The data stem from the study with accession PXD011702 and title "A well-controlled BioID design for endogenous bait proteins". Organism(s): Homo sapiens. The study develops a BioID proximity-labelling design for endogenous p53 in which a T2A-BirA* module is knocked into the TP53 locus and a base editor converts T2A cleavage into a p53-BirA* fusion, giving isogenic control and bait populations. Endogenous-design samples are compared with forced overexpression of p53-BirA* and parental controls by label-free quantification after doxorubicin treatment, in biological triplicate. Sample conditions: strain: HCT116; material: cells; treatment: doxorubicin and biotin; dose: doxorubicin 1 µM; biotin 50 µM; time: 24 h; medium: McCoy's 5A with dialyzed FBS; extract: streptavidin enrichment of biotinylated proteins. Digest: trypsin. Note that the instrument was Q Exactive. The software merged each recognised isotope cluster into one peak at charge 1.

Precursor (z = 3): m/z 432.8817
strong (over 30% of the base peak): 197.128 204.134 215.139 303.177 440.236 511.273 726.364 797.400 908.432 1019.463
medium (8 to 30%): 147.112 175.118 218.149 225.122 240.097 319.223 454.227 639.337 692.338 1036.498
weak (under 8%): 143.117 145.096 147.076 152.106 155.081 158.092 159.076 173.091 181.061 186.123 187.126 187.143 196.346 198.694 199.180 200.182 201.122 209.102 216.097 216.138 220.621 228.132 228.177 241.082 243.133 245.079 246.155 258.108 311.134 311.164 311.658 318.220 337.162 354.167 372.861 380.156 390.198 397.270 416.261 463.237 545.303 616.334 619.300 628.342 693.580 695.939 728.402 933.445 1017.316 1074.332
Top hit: ELEQASQAHGAR
Confidence in the match: 99%
Alternative assignments: none in contention
Modifications: none
Molecular formula: C52H85N19O20
Precursor mass error: +1.1 ppm
Share of listed intensity explained: 61%
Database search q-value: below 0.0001
From protein: Nuclear mitotic apparatus protein 1 (NUMA1, Q14980)
Location: 484-495
Taxon: Homo sapiens
Matched peaks: y1-NH3 at 158.092, internal AS at 159.076, y1 at 175.118, internal AH at 209.102, a2 at 215.139, internal SQ at 216.097, y4 2+ at 220.621, b2-H2O at 225.122, internal EQ-H2O at 240.097, b2 at 243.133, y2 at 246.155, internal EQ at 258.108, y3 at 303.177, y6-NH3 2+ at 311.658, internal QAH at 337.162, b3-H2O at 354.167, y8-H2O 2+ at 390.198, y4 at 440.236, y9-H2O 2+ at 454.227, y9 2+ at 463.237, y5 at 511.273, y6 at 639.337, y7 at 726.364, y8 at 797.400, y9-NH3 at 908.432, y10-H2O at 1036.498